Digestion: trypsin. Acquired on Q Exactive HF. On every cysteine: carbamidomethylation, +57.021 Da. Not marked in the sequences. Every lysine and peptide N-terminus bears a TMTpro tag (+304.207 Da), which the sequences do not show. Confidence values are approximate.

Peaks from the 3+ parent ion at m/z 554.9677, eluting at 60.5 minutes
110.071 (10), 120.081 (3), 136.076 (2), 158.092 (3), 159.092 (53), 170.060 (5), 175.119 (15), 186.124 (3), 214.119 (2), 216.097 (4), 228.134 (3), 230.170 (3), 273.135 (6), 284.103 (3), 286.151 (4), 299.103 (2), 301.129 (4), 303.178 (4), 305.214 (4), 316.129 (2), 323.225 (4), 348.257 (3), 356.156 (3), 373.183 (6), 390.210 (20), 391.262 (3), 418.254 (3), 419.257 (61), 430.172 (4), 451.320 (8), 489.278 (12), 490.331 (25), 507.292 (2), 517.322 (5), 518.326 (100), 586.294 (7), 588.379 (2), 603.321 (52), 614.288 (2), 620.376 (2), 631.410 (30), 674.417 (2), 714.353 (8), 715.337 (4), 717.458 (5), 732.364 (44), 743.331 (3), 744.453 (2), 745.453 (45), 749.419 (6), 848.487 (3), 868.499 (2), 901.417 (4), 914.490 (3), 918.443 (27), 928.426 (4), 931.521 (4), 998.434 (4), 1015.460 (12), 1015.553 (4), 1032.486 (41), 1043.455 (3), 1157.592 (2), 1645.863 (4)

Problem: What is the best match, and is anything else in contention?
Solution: NVINWENVSQR (confident, 99%)

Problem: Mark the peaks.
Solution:
m/z 158.092: y1-NH3+
m/z 159.092: imm(W)
m/z 175.119: y1+
m/z 186.124: internal NV-CO
m/z 214.119: internal NV
m/z 216.097: internal SQ
m/z 228.134: internal IN
m/z 273.135: internal NW-CO
m/z 286.151: y2-NH3+
m/z 301.129: internal NW
m/z 303.178: y2+
m/z 305.214: tag ion
m/z 316.129: internal WE
m/z 373.183: y3-NH3+
m/z 390.210: y3+
m/z 391.262: a1+
m/z 419.257: b1+
m/z 430.172: internal NWE
m/z 489.278: y4+
m/z 490.331: a2+
m/z 518.326: b2+
m/z 586.294: y5-NH3+
m/z 603.321: y5+
m/z 631.410: b3+
m/z 714.353: y6-H2O+
m/z 715.337: y6-NH3+
m/z 717.458: a4+
m/z 732.364: y6+
m/z 745.453: b4+
m/z 901.417: y7-NH3+
m/z 918.443: y7+
m/z 1015.460: y8-NH3+
m/z 1032.486: y8+
m/z 1157.592: b7-NH3+

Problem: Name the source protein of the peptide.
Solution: Superoxide dismutase [Mn], mitochondrial (Sod2, P07895), residues 206 to 216.

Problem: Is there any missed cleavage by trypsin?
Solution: Zero.